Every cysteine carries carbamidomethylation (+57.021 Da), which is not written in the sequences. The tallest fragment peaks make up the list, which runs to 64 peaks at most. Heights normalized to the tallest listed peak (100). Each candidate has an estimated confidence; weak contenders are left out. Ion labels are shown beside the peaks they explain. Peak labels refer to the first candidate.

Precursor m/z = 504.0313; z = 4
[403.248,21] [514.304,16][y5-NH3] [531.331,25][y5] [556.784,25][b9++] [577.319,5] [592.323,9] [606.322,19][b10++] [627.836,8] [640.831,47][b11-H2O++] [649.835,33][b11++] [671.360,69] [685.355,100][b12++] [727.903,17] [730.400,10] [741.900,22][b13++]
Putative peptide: DREIELRAEVSAIQAKGK
Probability correct: 90%
PTMs: none; Intensity explained: 67%; Bond coverage: 5 of 17; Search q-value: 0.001; Residues whose order the peaks leave open: D1-E9, Q14-K18

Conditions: Taxonomy: Arabidopsis thaliana. Sample conditions: material: rosette leaf, StrepTactin affinity eluate. Digestion enzyme: trypsin. The spectra were recorded on Q Exactive.